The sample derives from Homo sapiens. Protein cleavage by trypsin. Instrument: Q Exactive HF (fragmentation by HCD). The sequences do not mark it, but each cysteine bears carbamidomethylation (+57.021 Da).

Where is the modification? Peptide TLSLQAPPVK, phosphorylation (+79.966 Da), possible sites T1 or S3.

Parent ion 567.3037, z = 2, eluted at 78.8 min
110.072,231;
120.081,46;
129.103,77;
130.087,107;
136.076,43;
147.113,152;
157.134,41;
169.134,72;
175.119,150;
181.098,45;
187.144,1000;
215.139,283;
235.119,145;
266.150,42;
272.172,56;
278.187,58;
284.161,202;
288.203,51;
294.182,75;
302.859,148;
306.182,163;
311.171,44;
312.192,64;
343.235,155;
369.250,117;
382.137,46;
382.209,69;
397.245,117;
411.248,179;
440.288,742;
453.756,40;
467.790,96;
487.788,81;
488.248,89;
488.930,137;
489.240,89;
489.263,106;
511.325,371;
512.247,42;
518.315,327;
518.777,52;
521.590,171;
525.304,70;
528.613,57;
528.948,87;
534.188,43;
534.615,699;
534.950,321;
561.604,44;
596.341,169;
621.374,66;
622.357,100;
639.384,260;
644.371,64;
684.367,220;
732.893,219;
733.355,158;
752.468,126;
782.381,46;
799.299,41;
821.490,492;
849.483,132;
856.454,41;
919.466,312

Evidence: b2 at 215.139 and y8 at 919.466. Fits S3. Does not fit T1. The modified residue is S3: TLS[+79.9663]LQAPPVK.

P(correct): 0.99
Fragment ions:
m/z 129.103: y1-H2O
m/z 130.087: y1-NH3
m/z 147.113: y1
m/z 187.144: a2
m/z 215.139: b2
m/z 266.150: APP internal
m/z 284.161: b3-H3PO4
m/z 294.182: PPV internal
m/z 343.235: y3
m/z 382.137: b3
m/z 397.245: b4-H3PO4
m/z 411.248: y8-H3PO4²⁺
m/z 440.288: y4
m/z 467.790: y9-H3PO4²⁺
m/z 511.325: y5
m/z 518.315: precursor-H3PO4²⁺
m/z 525.304: b5-H3PO4
m/z 596.341: b6-H3PO4
m/z 622.357: y6-NH3
m/z 639.384: y6
m/z 752.468: y7
m/z 821.490: y8-H3PO4
m/z 919.466: y8